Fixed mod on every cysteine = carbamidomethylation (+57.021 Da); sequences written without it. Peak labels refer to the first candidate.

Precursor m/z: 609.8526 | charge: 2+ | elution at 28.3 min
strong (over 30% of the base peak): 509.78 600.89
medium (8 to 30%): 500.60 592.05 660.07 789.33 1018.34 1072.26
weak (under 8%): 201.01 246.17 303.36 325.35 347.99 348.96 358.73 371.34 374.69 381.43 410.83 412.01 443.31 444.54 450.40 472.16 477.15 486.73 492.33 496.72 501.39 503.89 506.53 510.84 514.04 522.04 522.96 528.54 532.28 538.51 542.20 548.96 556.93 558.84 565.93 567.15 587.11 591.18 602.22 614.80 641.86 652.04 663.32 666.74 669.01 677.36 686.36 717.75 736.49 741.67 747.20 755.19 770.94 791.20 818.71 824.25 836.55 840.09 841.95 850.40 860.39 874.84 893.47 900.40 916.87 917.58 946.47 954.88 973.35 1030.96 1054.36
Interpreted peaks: 789.33 y7 | 1018.34 y9 +TQ | 509.78 y9++ | 860.39 b8 | 973.35 b9 +I | 1072.26 b10 +V | 500.60 y9-H2O++ | 412.01 b4-H2O | 1054.36 b10-H2O | 660.07 b6 or y6 | 600.89 p-H2O++
Proposed peptide: SLTQETSLIVK - 99%
Modified residues: none; Precursor mass error: +3.2 ppm; Intensity explained: 57%; Residues the ladder does not order: S1-L2, T3-Q4, E5-L8

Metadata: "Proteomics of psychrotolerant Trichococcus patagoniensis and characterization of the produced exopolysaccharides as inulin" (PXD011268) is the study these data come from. The sample derives from Trichococcus patagoniensis. Conditions of this sample: strain: DSM 18806T; material: cells; treatment: growth at 30 °C; extract: French press lysate, in-gel tryptic digest; fraction: gel slice b. The sample was digested using trypsin. Acquisition: CID on LTQ Orbitrap. Fragment tolerance: 0.5 m/z.